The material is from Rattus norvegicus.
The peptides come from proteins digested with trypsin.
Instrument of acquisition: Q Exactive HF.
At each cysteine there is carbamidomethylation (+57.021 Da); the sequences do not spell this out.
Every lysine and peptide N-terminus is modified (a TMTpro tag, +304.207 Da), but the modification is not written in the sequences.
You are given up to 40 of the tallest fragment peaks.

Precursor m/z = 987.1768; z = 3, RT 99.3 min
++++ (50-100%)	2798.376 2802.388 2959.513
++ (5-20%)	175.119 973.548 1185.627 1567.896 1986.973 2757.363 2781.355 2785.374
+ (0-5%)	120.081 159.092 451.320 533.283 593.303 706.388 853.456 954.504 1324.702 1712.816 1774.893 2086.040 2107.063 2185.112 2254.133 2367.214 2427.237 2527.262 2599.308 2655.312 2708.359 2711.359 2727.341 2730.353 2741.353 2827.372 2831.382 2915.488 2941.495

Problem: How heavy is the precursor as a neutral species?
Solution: A neutral mass of 2958.509 Da follows from (m/z − 1.00728) × 3.

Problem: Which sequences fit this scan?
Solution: GACLFTCYDLLRPDVVLETAWR
Match probability: 99%

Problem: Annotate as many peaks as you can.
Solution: 120.081 (Imm-F); 159.092 (Imm-W); 175.119 (y1); 533.283 (y4); 593.303 (b3); 706.388 (b4); 853.456 (b5); 954.504 (b6); 973.548 (y8); 1185.627 (y10); 1324.702 (y11-NH3); 1567.896 (y13); 1774.893 (b12); 1986.973 (b14); 2086.040 (b15); 2107.063 (y17); 2185.112 (b16); 2254.133 (y18); 2367.214 (y19); 2427.237 (b18); 2527.262 (y20); 2599.308 (b20); 2959.513 (p)

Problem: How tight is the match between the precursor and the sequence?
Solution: Calculation gives m/z 987.1758, hence an error of +1.0 ppm.

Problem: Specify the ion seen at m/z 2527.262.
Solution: At m/z 2527.262: y20, corresponding to the last 20 residues (CLFTCYDLLRPDVVLETAWR), charge 1+.

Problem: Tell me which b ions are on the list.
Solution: b3, b4, b5, b6, b12, b14, b15, b16, b18 and b20.